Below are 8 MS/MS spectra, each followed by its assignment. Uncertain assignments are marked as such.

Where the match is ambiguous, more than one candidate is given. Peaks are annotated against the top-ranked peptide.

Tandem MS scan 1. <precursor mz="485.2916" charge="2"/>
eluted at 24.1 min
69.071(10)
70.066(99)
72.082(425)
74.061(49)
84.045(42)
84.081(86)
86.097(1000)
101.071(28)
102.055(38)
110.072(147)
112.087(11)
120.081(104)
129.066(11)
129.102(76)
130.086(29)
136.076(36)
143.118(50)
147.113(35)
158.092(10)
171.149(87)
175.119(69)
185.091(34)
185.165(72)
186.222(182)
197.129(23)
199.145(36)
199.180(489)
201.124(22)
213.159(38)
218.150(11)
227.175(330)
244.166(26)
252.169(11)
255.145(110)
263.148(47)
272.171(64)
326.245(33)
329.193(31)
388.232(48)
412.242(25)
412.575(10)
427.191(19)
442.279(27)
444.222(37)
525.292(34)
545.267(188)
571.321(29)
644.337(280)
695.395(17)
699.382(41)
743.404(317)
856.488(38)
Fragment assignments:
  70.066 immonium P
  72.082 immonium V
  74.061 immonium T
  86.097 immonium L/I
  112.087 immonium R-NH3
  158.092 y1-NH3
  171.149 internal VV-CO
  175.119 y1
  185.165 internal LV-CO
  199.145 internal VV
  199.180 a2
  201.124 internal VT
  213.159 internal LV
  227.175 b2
  255.145 y2-NH3
  272.171 y2
  326.245 b3
  427.191 y3-NH3
  444.222 y3
  545.267 y4
  644.337 y5
  743.404 y6
  856.488 y7
Candidates:
  LLVVTD[+57.0215]PR (prob. 75%)
  anything else (prob. 25%)

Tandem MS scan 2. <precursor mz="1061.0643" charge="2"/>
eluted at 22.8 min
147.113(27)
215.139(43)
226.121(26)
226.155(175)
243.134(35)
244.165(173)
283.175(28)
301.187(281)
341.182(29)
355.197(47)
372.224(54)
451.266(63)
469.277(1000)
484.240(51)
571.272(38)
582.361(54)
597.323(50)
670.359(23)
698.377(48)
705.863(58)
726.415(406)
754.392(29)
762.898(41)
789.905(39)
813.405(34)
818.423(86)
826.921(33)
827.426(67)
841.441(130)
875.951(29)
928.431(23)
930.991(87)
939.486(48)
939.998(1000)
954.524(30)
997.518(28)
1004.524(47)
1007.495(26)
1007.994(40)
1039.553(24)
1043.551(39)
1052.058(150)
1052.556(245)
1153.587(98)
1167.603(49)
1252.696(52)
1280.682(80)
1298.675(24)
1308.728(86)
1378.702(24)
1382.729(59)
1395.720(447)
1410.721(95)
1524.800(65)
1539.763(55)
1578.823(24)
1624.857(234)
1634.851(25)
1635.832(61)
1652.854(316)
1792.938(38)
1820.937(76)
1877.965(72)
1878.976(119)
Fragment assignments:
  147.113 y1
  215.139 a2
  226.155 y2-H2O
  243.134 b2
  244.165 y2
  283.175 y3-H2O
  301.187 y3
  355.197 y4-NH3
  372.224 y4
  469.277 y5
  484.240 internal EPKE
  571.272 internal PKEES
  582.361 y6
  597.323 b5
  698.377 y14(2+)
  726.415 y8
  754.392 y15-NH3(2+)
  762.898 y15(2+)
  813.405 b7
  826.921 b15(2+)
  827.426 y16(2+)
  841.441 y9
  930.991 y18-H2O(2+)
  939.486 b18(2+)
  939.998 y18(2+)
  954.524 y10
  1004.524 y19(2+)
  1052.058 parent-H2O(2+)
  1052.556 parent-NH3(2+)
  1167.603 b10
  1252.696 a11
  1280.682 b11
  1308.728 y13
  1395.720 b12
  1524.800 y15
  1539.763 b14
  1624.857 a15
  1634.851 b15-H2O
  1635.832 b15-NH3
  1652.854 b15
  1792.938 a17
  1820.937 b17
  1877.965 b18
  1878.976 y18
Candidates:
  LEPKEESPTRIN[+0.9840]GSIPAGPK (prob. 98%)
Matched intensity: 88%; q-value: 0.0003

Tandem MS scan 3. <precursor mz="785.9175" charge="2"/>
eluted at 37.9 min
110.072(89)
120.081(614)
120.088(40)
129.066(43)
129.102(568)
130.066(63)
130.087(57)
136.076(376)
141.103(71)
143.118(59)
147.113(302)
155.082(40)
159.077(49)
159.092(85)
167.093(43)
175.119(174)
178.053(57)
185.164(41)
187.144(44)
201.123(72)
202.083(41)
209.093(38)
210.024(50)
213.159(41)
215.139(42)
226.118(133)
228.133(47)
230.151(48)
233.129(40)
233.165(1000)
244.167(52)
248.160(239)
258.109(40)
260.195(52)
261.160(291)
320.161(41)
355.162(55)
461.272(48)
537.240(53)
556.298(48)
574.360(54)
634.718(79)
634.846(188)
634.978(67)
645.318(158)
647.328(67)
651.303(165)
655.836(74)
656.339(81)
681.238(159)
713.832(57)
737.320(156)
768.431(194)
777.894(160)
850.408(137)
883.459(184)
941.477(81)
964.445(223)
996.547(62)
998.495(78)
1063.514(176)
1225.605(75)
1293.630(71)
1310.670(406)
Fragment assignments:
  110.072 immonium H
  120.081 immonium F
  129.102 y1-H2O
  130.087 y1-NH3
  147.113 y1
  201.123 internal VT
  228.133 internal LN
  230.151 y2-H2O
  233.165 a2
  248.160 y2
  261.160 b2
  461.272 y4
  537.240 internal DH[+57.0215]LN
  574.360 y5
  647.328 y11-NH3(2+)
  655.836 y11(2+)
  656.339 y11(2+) isotope
  768.431 y6
  883.459 y7
  996.547 y8
  1293.630 y11-NH3
  1310.670 y11
Candidates:
  FIADQLDH[+57.0215]LNVTK (prob. 75%)
  anything else (prob. 25%)

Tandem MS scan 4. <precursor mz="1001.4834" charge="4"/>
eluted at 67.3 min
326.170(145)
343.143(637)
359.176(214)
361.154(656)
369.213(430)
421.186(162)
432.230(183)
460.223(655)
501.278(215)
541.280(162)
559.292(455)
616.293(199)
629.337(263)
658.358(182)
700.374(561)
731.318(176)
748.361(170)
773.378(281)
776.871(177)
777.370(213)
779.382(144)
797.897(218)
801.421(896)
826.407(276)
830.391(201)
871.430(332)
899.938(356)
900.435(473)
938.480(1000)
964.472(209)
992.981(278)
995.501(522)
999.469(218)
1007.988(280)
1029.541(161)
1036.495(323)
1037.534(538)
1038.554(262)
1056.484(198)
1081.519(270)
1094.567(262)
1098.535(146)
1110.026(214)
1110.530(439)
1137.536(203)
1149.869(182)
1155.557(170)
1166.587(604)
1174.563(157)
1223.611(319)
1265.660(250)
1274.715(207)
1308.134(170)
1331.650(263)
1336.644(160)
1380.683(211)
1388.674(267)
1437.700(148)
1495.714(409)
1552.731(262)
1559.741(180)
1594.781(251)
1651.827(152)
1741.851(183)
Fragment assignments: none made
Candidates: no reliable match

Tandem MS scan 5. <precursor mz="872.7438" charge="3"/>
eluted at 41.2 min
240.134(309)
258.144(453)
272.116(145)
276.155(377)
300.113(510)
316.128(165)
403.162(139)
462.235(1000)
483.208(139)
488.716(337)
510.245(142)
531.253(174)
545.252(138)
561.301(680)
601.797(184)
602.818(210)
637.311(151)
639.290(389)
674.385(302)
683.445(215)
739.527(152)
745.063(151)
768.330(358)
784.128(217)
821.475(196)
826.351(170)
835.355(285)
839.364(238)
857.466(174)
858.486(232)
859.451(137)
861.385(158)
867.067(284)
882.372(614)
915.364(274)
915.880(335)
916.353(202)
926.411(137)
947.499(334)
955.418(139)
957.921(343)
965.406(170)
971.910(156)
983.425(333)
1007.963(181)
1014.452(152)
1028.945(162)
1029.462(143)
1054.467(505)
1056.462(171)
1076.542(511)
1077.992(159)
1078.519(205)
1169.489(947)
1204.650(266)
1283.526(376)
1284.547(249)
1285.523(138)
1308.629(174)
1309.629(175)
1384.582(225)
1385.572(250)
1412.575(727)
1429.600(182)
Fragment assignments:
  258.144 y2-H2O
  272.116 a2
  276.155 y2
  300.113 b2
  316.128 internal WE
  403.162 internal EC[+57.0215]I
  462.235 y3
  483.208 b8-H2O(2+)
  510.245 b4
  561.301 y4
  602.818 y9(2+)
  639.290 b5
  674.385 y5
  768.330 b6
  826.351 b14-H2O(2+)
  835.355 b14(2+)
  867.067 parent-NH3(3+)
  882.372 b7
  915.364 b15(2+)
  947.499 y7
  965.406 b8-H2O
  971.910 b16(2+)
  983.425 b8
  1054.467 b9
  1076.542 y8
  1077.992 b18(2+)
  1169.489 b10
  1204.650 y9
  1283.526 b11
  1384.582 a12
  1412.575 b12
Candidates:
  C[+39.9949]RPLEENTADNEKEC[+57.0215]IIVWEK (prob. 75%)
  anything else (prob. 25%)

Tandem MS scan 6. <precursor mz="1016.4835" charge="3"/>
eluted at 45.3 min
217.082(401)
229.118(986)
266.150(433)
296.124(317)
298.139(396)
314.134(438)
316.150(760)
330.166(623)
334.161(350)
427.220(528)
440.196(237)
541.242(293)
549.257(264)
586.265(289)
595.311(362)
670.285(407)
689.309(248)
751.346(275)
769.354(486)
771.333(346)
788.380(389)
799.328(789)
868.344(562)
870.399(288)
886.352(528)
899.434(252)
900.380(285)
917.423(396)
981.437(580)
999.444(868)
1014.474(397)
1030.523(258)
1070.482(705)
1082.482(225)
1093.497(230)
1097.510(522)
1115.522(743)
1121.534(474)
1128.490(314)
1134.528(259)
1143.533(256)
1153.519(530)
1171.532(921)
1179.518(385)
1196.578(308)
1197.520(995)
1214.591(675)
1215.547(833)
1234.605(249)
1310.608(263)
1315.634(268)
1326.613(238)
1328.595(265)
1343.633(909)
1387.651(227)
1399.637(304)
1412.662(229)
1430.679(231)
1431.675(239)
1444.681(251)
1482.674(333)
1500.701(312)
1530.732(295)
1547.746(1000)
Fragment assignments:
  229.118 b2
  266.150 internal PPA
  296.124 internal DTP-H2O
  314.134 internal DTP
  316.150 y3-H2O
  330.166 b3
  334.161 y3
  427.220 b4
  440.196 internal PPAC[+71.0371]
  541.242 internal PPAC[+71.0371]T
  595.311 b6
  670.285 internal PPAC[+71.0371]TE
  751.346 b7-H2O
  769.354 b7
  870.399 b8
  981.437 b9-H2O
  999.444 b9
  1121.534 y10
  1128.490 b10
  1134.528 b21-NH3(2+)
  1197.520 b11-H2O
  1234.605 y11
  1310.608 b12-H2O
  1328.595 b12
  1399.637 b13
  1482.674 b14-H2O
  1500.701 b14
  1530.732 y14-NH3
  1547.746 y14
Candidates:
  IDTPPAC[+71.0371]TEESIATPSEIKTENDTVESV (prob. 75%)
  anything else (prob. 25%)

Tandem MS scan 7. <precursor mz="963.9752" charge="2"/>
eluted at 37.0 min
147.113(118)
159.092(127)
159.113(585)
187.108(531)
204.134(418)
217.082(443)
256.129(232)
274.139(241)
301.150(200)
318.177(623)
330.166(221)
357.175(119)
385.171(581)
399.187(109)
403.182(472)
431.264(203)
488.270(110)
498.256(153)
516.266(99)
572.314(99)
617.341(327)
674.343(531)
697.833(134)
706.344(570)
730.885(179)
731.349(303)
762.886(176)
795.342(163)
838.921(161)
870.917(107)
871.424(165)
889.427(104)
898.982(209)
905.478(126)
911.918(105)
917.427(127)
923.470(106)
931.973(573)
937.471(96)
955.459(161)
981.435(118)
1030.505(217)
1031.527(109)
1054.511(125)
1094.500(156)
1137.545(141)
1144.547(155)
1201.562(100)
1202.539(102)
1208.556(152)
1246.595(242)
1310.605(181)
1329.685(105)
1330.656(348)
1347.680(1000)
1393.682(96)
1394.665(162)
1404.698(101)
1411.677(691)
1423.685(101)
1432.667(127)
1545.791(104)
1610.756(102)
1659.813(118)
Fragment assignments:
  147.113 y1
  159.092 immonium W
  159.113 a2
  187.108 b2
  204.134 y2
  217.082 internal SE
  256.129 b3-H2O
  274.139 b3
  301.150 y3-NH3
  318.177 y3
  330.166 internal SEL
  385.171 b4-H2O
  403.182 b4
  431.264 y4
  488.270 a5
  498.256 b5-H2O
  516.266 b5
  617.341 y5
  674.343 y11-CH4SO(2+)
  697.833 y11-NH3(2+)
  706.344 y11(2+)
  730.885 y12-CH4SO(2+)
  762.886 y12(2+)
  795.342 internal PIM[+15.9949]H[+57.0215]QD
  838.921 y14-CH4SO(2+)
  870.917 y14(2+)
  871.424 y14(2+) isotope
  931.973 parent-CH4SO(2+)
  955.459 parent-NH3(2+)
  1054.511 y8
  1137.545 y9-CH4SO
  1310.605 b11
  1347.680 y11-CH4SO
  1394.665 y11-NH3
  1411.677 y11
  1659.813 b14-CH4SO
Candidates:
  SVSELPIM[+15.9949]H[+57.0215]QDWLNGK (prob. 50%)
  SVSELPIM[+15.9949]HQD[+57.0215]WLNGK (prob. 20%)
  anything else (prob. 30%)

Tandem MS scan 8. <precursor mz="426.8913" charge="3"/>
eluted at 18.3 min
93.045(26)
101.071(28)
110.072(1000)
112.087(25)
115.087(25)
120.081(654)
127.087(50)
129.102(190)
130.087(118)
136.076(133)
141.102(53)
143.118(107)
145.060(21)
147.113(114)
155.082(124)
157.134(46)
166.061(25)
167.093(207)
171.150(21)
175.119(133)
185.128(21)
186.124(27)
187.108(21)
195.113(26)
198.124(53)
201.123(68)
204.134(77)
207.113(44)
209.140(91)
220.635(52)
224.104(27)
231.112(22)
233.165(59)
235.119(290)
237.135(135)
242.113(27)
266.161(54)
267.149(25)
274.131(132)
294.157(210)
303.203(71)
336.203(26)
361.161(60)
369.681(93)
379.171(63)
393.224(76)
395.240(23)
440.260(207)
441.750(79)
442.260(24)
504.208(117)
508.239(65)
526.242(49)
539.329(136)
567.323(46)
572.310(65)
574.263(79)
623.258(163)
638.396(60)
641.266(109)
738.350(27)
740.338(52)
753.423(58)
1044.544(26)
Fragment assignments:
  110.072 immonium H
  120.081 immonium F
  127.087 internal PG-CO
  145.060 internal GS
  155.082 internal PG
  186.124 y1-H2O
  187.108 y1-NH3
  204.134 y1
  209.140 internal VH-CO
  220.635 y3(2+)
  224.104 internal PGS-H2O
  235.119 b2
  237.135 internal VH
  242.113 internal PGS
  274.131 b3-H2O
  303.203 y2
  336.203 internal VVH
  361.161 b4-H2O
  379.171 b4
  440.260 y3
  441.750 y7-H2O(2+)
  504.208 internal PGSFD
  526.242 b5
  539.329 y4
  623.258 b6-H2O
  638.396 y5
  641.266 b6
  740.338 b7
  753.423 y6
  1044.544 y9
Candidates:
  HPGSFDVVHVK[+57.0215] (prob. 35%)
  HPGSFDVVH[+57.0215]VK (prob. 25%)
  anything else (prob. 40%)

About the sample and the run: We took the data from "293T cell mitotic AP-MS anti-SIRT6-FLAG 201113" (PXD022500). The sample was sourced from Homo sapiens. Conditions of this sample: strain: HEK293T; material: cells; treatment: paclitaxel (mitotic arrest); time: mitosis; medium: DMEM with 10% fetal bovine serum; extract: anti-FLAG immunoprecipitation, in-gel digest. The peptides come from proteins digested with trypsin. Spectra from Q Exactive HF, fragmentation method HCD.